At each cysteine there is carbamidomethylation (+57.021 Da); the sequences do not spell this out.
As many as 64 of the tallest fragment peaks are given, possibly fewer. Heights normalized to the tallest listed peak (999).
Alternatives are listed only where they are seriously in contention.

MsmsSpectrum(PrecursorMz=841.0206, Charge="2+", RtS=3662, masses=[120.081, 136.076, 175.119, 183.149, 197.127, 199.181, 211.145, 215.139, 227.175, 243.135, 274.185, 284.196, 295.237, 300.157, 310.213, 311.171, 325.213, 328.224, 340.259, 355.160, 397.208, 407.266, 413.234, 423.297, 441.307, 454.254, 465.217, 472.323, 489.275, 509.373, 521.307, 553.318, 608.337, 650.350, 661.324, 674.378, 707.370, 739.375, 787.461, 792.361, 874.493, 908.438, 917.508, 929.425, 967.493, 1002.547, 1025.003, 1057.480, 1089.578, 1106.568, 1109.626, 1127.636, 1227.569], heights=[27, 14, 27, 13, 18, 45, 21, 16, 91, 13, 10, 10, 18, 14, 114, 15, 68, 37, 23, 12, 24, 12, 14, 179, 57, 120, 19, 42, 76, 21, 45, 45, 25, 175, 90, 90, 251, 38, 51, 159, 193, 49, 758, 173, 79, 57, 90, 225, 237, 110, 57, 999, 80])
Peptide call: LLLTIPLPLGPGVSYK [near certain]
PTMs: none | Molecular formula: C82H137N17O20 | Theoretical neutral mass: 1680.0226 Da | Share of listed intensity explained: 56% | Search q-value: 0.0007 | Residues whose order the peaks leave open: P6-L7, P8-L9, P11-V13, S14-K16
Annotated peaks:
m/z 1127.636: y11
m/z 917.508: y9
m/z 707.370: y7
m/z 423.297: b4-H2O
m/z 650.350: y6
m/z 310.213: int LLT-H2O
m/z 227.175: b2
m/z 441.307: b4
m/z 1109.626: y11-H2O
m/z 521.307: int PLGPGV
m/z 199.181: a2
m/z 328.224: int LLT
m/z 397.208: y3
m/z 340.259: b3
m/z 211.145: int IP
m/z 197.127: int LT-H2O
m/z 215.139: int LT
m/z 311.171: int GPGV
m/z 136.076: Y immonium
m/z 183.149: int IP-CO

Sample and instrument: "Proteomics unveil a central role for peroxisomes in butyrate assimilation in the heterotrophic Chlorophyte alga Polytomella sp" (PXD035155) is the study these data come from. In terms of species, the sample is from Polytomella sp. SAG 198.80. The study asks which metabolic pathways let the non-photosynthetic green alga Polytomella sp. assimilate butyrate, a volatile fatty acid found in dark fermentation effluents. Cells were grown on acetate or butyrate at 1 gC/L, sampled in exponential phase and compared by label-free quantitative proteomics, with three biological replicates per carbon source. Experimental condition: strain: SAG 198.80; material: cells; medium: HAP medium with acetate (1 gC/L); time: exponential growth phase. Protease used: trypsin. The instrument in this experiment was Q Exactive HF.